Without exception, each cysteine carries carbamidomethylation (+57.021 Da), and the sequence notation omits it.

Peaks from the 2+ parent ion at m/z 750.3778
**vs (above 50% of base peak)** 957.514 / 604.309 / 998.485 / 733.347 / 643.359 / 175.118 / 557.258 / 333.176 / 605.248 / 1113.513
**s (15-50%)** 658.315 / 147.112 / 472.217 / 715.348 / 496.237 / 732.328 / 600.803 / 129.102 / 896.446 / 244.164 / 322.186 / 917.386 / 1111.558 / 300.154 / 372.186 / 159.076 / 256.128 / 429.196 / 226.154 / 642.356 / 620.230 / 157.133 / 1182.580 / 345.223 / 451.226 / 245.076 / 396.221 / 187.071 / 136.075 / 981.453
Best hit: ALDENPKQPSCLK (confidence 99%)
Mass error: -2.6 ppm
Matched intensity: 33%
Bond coverage: 6 of 12
Residues the ladder does not order: A1-L2, P6-Q8, P9-L12
Labelled peaks: y1 = 147.11 | y5 = 604.31 | y8 = 957.51 | y10++ = 600.80 | y11++ = 658.32 | b3 = 300.15 | b4 = 429.20 | b8 = 896.45 | y1-H2O = 129.10 | y6-NH3 = 715.35 | y10-H2O = 1182.58 | a2 = 157.13

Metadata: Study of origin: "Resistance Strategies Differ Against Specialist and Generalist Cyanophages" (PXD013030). Sample conditions: organism: Synechococcus; treatment: cyanophage infection. The digesting enzyme was trypsin. The fragmentation method was HCD, and the measurements were made on Q Exactive.